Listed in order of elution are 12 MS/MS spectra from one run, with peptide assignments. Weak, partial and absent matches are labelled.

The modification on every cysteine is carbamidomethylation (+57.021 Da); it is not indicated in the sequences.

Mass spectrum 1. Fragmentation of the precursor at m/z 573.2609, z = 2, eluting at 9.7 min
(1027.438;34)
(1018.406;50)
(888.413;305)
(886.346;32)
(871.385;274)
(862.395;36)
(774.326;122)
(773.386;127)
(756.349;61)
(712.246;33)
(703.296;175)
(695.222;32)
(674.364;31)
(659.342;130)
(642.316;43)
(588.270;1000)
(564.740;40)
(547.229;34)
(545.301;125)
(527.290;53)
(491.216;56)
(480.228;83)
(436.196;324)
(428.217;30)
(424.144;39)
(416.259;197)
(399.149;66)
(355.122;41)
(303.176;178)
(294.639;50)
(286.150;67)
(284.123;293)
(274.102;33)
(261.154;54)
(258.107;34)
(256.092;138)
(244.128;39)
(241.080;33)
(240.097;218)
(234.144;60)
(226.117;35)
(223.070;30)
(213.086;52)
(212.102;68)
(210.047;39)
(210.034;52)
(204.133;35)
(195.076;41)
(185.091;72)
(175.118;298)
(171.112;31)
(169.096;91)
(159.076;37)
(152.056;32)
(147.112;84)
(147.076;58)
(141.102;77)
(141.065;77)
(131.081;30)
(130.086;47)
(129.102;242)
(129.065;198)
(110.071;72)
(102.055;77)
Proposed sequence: EQDNNELQR (99%)
Elemental formula: C44H72N16O20
Precursor error: -3.2 ppm
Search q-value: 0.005
From protein: Rootletin-like isoform X1 (LOC116290534, A0A6P8HCS5)
Observed mass: 1144.507 Da
Peptide ends: one end was not made by the enzyme
Peak labels:
a1	102.055
y1	175.118
b2-H2O	240.097
b2-NH3	241.080
b2	258.107
y2-NH3	286.150
y2	303.176
b3-H2O	355.122
y3	416.259
y7-NH3++	436.196
y4-H2O	527.290
y4	545.301
y5-NH3	642.316
y5	659.342
b6-H2O	712.246
y6	773.386
y7-NH3	871.385
y7	888.413

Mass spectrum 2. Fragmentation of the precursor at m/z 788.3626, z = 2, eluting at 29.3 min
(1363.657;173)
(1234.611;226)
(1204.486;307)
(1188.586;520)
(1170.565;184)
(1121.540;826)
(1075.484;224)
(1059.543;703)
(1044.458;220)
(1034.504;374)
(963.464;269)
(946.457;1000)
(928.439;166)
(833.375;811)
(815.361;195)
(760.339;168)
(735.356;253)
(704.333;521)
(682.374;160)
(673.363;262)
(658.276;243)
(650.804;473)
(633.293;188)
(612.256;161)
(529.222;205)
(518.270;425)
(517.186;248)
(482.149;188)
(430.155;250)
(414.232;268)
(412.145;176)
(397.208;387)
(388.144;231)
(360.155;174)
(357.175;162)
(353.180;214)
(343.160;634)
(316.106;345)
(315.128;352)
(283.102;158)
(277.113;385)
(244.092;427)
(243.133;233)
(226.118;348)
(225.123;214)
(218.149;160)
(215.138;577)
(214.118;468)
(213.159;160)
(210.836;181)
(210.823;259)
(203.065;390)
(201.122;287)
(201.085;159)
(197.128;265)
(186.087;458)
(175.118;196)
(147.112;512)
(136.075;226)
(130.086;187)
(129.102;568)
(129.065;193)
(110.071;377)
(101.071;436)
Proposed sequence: SDGQELIEADHYAK (99%)
Elemental formula: C67H102N18O26
Precursor error: -6.7 ppm
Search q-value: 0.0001
From protein: Spectrin alpha chain, non-erythrocytic 1-like (LOC116308157, A0A6P8J9G7)
Observed mass: 1574.711 Da
Peptide ends: one end was not made by the enzyme
Peak labels:
immonium Q	101.071
immonium H	110.071
y1-H2O	129.102
y1-NH3	130.086
immonium Y	136.075
y1	147.112
y2-NH3	201.122
b2	203.065
y2	218.149
int(GQE)	315.128
b4	388.144
int(DGQE)	430.155
b5	517.186
y4	518.270
b6-H2O	612.256
y5	633.293
y6	704.333
y7-H2O	815.361
y7	833.375
y8-H2O	928.439
y8	946.457
y9	1059.543
y10-H2O	1170.565
y10	1188.586

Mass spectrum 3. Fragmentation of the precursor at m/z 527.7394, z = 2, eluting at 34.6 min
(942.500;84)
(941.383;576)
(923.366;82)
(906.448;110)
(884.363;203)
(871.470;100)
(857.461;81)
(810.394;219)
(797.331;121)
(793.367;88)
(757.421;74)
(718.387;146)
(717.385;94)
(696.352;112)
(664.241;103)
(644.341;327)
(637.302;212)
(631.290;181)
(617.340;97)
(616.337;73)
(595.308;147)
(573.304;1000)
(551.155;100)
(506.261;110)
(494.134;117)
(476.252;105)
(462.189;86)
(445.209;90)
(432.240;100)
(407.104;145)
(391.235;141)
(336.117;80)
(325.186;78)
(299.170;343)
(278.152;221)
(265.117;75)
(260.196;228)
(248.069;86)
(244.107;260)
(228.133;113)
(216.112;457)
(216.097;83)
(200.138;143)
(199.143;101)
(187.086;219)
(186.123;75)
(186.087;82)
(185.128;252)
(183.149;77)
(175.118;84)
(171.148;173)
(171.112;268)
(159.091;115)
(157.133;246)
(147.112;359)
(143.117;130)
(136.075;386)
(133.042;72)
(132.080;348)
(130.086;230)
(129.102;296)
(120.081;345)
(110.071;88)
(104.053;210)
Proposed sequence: LGSCMDIMK (99%)
Elemental formula: C42H75N11O14S3
Precursor error: -1.4 ppm
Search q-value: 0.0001
From protein: cAMP-dependent protein kinase type II regulatory subunit (LOC116305393, A0A6P8IVX7)
Observed mass: 1053.464 Da
Peptide ends: one end was not made by the enzyme
Peak labels:
immonium M	104.053
y1-H2O	129.102
y1-NH3	130.086
immonium C(cam)	133.042
a2	143.117
y1	147.112
b2	171.112
y2	278.152
y3	391.235
int(CMD)	407.104
y8-H2O++	462.189
int(SCMD)	494.134
y4	506.261
y5	637.302
b6	664.241
y6	797.331
y7	884.363
y8-H2O	923.366
y8	941.383

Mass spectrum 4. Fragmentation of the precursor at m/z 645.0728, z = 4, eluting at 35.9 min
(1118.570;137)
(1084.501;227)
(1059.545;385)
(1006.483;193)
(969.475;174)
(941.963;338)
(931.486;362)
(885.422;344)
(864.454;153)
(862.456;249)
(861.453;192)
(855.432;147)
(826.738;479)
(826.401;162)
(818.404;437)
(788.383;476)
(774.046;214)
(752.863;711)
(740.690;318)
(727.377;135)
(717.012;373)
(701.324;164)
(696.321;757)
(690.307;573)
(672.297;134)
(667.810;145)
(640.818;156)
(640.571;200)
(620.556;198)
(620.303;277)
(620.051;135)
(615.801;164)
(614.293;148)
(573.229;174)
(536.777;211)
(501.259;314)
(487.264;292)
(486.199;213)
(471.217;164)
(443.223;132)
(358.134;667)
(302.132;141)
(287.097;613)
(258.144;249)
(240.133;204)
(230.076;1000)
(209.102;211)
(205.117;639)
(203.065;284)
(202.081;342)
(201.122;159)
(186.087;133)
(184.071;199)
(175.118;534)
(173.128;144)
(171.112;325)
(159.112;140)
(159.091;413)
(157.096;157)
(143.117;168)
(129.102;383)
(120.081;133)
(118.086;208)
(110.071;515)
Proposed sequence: VGTVAHEIGHALGFYHEQSRPDR isolated at M+1 (99%)
Elemental formula: C113H170N36O34
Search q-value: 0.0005
From protein: Metalloendopeptidase (LOC116301401, A0A6P8IHZ4)
Observed mass: 2576.262 Da (M+1 peak)
Peak labels:
immonium H	110.071
immonium F	120.081
a2	129.102
b2	157.096
y1	175.118
b3-H2O	240.133
b3	258.144
b10++	501.259
b11++	536.777
y22++++	620.051
y22++++ iso1	620.303
y22++++ iso2	620.556
y10++	667.810
y11++	696.321
y18+++	717.012
y19+++	740.690
y12++	752.863
y13++	788.383
y22+++	826.401
y22+++ iso1	826.738
b9	864.454
y15++	885.422
y16++	941.963
y17++	1006.483

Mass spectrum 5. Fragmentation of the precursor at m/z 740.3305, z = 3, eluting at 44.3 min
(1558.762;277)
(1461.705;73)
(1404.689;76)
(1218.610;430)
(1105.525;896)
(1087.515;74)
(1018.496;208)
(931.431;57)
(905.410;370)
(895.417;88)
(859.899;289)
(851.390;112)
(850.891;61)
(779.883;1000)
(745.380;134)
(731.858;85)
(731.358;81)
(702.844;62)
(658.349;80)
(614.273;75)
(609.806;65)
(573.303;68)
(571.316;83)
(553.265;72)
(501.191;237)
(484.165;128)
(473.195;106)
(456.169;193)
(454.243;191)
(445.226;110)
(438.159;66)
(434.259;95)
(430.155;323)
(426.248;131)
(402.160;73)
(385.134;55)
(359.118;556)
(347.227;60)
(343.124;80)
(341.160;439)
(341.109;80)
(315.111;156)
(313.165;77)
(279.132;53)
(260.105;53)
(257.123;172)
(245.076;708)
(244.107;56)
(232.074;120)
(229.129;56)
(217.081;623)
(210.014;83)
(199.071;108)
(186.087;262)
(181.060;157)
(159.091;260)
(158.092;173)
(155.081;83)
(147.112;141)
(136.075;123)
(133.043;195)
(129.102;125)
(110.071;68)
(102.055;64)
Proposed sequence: none found
Observed mass: 2217.970 Da

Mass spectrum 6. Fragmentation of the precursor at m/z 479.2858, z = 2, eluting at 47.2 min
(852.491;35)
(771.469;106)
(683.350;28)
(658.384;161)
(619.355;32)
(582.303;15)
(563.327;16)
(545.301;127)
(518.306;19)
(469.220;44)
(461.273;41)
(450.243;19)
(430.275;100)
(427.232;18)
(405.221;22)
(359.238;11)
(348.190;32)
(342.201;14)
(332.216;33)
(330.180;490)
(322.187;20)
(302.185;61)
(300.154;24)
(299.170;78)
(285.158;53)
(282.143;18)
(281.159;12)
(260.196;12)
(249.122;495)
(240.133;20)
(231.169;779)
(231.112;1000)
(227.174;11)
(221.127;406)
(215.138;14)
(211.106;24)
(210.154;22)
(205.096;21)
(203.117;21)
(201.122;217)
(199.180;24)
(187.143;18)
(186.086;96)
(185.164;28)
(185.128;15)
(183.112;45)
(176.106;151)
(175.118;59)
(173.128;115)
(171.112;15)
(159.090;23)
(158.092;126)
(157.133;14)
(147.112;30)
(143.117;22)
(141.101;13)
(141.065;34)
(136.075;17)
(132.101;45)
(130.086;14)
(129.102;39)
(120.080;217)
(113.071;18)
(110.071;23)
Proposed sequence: NALIDALAR isolated at M+1 (90%)
Elemental formula: C41H73N13O13
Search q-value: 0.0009
From protein: Tripeptidyl-peptidase 2 (LOC116291795, A0A6P8HGB2)
Observed mass: 956.557 Da (M+1 peak)
Peak labels:
a2	158.092
y1	175.118
b2	186.086
b3-H2O	281.159
b3-NH3	282.143
b3	299.170
y3	359.238
y4	430.275
y5	545.301
y6	658.384
y7	771.469

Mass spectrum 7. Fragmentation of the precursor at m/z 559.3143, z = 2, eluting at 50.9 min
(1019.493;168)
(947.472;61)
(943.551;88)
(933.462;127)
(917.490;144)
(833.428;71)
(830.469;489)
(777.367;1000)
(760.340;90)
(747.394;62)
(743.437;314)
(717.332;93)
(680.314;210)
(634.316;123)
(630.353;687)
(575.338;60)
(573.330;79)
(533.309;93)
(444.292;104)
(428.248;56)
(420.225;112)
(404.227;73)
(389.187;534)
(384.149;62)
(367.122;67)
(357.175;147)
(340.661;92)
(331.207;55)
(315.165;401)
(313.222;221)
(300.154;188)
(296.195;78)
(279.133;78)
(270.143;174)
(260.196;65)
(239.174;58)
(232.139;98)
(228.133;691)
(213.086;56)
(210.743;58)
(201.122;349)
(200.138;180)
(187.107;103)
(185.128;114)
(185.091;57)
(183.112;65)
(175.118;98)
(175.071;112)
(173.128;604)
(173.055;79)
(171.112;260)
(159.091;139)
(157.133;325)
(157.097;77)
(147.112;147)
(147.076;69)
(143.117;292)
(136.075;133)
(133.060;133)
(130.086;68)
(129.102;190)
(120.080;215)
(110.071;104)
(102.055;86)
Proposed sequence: SSLSLGELVGR (99%)
Elemental formula: C47H84N14O17
Precursor error: +0.1 ppm
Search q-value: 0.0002
From protein: NIF3-like protein 1 (LOC116290633, A0A6P8HLQ2)
Observed mass: 1116.614 Da
Peptide ends: one end was not made by the enzyme
Peak labels:
immonium E	102.055
a2	147.076
b2	175.071
y1	175.118
y2	232.139
b3-H2O	270.143
int(LGE)	300.154
y3	331.207
b4-H2O	357.175
y4	444.292
y5	573.330
y6	630.353
y7	743.437
y8	830.469
y9	943.551

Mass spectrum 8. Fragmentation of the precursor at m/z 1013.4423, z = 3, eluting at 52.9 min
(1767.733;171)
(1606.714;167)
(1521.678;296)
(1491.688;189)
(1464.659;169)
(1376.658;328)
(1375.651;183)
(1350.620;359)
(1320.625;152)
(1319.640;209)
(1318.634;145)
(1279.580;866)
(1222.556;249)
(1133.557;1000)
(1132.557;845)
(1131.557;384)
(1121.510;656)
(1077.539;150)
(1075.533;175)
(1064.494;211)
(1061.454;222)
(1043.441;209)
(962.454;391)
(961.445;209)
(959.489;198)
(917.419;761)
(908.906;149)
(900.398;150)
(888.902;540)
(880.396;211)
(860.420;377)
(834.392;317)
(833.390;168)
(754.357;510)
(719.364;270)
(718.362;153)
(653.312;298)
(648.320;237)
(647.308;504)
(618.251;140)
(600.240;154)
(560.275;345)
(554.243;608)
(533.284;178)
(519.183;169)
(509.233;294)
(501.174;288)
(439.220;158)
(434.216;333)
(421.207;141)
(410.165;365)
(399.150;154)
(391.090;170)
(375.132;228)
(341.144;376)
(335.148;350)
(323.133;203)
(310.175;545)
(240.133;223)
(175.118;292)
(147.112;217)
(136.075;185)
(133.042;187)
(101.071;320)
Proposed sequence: GFDPGEDTYQ(+0.98)GPPEDGSSLQVNVSPSSNR isolated at M+1 (25%) / GFDPGEDTYQGPPEDGSSLQ(+0.98)VNVSPSSNR isolated at M+1 (25%) / GFDPGEDTYQGPPEDGSSLQVNVSPSSNR isolated at M+2 (10%)
Observed mass: 3037.305 Da (M+1 peak)
Peak labels for the leading candidate:
immonium Q	101.071
immonium Y	136.075
y1	175.118
y5	560.275
y6	647.308
y8	860.420
y9	959.489

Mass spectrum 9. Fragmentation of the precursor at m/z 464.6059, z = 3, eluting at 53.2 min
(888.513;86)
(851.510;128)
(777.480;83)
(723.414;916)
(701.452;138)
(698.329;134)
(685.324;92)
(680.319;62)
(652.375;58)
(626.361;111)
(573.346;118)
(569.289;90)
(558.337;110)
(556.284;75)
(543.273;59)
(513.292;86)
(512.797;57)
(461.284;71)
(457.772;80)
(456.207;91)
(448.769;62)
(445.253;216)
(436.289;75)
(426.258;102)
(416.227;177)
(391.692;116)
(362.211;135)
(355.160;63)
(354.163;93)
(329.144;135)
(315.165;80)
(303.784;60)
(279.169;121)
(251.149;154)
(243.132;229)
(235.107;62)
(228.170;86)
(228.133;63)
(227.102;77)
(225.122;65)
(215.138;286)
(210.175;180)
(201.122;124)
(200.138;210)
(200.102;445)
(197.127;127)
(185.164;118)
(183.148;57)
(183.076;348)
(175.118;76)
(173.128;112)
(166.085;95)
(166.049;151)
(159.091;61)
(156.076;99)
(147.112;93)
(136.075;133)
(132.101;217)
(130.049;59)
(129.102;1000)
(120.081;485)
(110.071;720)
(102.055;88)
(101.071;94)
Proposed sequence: AQELVKPPIHLF (99%)
Elemental formula: C67H106N16O16
Precursor error: -1.0 ppm
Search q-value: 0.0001
From protein: Oligomycin sensitivity conferral protein (LOC116305289, A0A6P8IVB4)
Observed mass: 1390.796 Da
Peptide ends: one end was not made by the enzyme
Peak labels:
immonium Q	101.071
immonium E	102.055
immonium H	110.071
immonium F	120.081
y1	166.085
b2-NH3	183.076
b2	200.102
y2	279.169
b3	329.144
y6++	362.211
y3	416.227
y7++	426.258
int(KPPI)	436.289
int(PPIH)	445.253
int(PIHL)	461.284
int(PPIHL)	558.337
y5	626.361
y6	723.414
y7	851.510

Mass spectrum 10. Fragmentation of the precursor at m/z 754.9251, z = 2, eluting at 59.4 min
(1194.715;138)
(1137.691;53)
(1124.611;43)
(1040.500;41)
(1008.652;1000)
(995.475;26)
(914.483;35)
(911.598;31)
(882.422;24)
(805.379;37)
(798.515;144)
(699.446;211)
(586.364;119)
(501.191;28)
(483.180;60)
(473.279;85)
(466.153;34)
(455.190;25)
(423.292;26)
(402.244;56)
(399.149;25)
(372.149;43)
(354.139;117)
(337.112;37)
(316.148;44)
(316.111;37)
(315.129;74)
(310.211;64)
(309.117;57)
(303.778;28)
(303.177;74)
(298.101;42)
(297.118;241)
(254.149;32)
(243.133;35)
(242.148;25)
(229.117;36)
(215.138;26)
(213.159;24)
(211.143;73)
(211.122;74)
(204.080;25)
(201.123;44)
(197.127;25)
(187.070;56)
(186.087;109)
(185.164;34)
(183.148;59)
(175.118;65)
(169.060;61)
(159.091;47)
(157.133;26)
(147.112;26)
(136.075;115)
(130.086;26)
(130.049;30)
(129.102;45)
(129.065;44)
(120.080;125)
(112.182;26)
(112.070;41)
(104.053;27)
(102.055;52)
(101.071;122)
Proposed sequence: EGQGEPLVIIAVAGR (99%)
Elemental formula: C66H113N19O21
Precursor error: -0.1 ppm
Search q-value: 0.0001
From protein: Multifunctional protein ADE2-like (LOC116293642, A0A6P8HPG3)
Observed mass: 1507.836 Da
Peptide ends: one end was not made by the enzyme
Peak labels:
immonium Q	101.071
a1	102.055
int(AG)	129.065
b2-H2O	169.060
y1	175.118
int(PL-CO)	183.148
int(LV-CO)	185.164
int(GQ)	186.087
b2	187.070
int(PL)	211.143
int(LV)	213.159
int(AVA)	242.148
b3-H2O	297.118
b3-NH3	298.101
y3	303.177
int(PLV)	310.211
b3	315.129
b4-H2O	354.139
b4	372.149
y4	402.244
int(PLVI)	423.292
y5	473.279
b5-H2O	483.180
b5	501.191
y6	586.364
y7	699.446
y8	798.515
y9	911.598
y10	1008.652
y11	1137.691
y12	1194.715

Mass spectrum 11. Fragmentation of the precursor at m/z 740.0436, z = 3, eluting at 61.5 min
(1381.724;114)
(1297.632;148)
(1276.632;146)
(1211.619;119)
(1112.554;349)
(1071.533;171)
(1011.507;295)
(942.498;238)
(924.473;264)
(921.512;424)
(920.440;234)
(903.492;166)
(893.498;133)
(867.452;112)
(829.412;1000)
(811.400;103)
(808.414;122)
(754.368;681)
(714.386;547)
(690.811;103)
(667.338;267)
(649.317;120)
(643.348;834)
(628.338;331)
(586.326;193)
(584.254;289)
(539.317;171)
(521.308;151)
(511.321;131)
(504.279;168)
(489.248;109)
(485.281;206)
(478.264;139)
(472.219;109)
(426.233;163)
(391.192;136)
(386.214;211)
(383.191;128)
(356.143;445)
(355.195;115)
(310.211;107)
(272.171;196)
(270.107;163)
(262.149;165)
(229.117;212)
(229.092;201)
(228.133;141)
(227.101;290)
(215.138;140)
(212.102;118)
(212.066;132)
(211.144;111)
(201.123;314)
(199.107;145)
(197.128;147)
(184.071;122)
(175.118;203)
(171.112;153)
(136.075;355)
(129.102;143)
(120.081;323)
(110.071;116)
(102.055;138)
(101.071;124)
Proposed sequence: NNNNQIHGLVTSGLSYLESR isolated at M+2 (95%)
Elemental formula: C93H150N30O33
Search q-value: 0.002
From protein: Outer dynein arm-docking complex subunit 4 (LOC116293695, A0A6P8HWR0)
Observed mass: 2217.109 Da (M+2 peak)
Peak labels:
immonium Q	101.071
immonium E	102.055
immonium H	110.071
immonium Y	136.075
y1	175.118
b2-NH3	212.066
b2	229.092
y2	262.149
y3	391.192
y4	504.279
y5	667.338
y6	754.368
y7	867.452
y8	924.473
y9	1011.507
y10	1112.554
y11	1211.619
y13	1381.724

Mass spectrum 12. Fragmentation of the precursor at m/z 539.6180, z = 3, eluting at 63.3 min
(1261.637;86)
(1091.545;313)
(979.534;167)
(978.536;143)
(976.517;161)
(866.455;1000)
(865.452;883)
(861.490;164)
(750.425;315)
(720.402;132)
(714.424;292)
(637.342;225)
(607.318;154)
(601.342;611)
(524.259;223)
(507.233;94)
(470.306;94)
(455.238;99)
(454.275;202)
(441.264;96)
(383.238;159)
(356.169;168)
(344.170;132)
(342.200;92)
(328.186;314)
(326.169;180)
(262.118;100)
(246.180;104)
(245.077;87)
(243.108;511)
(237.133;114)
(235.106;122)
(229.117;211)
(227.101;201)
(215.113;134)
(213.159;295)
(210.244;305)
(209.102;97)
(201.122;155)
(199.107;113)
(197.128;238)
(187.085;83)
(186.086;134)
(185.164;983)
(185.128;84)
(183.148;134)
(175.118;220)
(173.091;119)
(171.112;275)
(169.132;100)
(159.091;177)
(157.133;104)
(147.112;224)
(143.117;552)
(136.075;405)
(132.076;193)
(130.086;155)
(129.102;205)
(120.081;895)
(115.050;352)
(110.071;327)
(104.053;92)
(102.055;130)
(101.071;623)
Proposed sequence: GGQIGLDDFIFAHVK (99%)
Elemental formula: C75H113N19O21
Precursor error: -2.3 ppm
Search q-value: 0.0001
From protein: PDZ domain-containing protein GIPC1-like (LOC116293059, A0A6P8HKH9)
Observed mass: 1615.832 Da
Peptide ends: one end was not made by the enzyme
Peak labels:
immonium Q	101.071
immonium H	110.071
b2	115.050
immonium F	120.081
y1-H2O	129.102
y1-NH3	130.086
y1	147.112
a3	215.113
b3	243.108
y2	246.180
int(FAH)	356.169
y3	383.238
y4	454.275
int(FAHV)	455.238
y5	601.342
y6	714.424
y7	861.490
y8	976.517
y9	1091.545
y11	1261.637

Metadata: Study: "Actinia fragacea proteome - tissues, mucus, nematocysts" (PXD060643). The sample material stems from Actinia fragacea. Experimental condition: extract: SDT buffer protein extract, trypsin digest. Digestion enzyme: trypsin. Peptides were fragmented with HCD and the spectra were recorded on Q Exactive HF.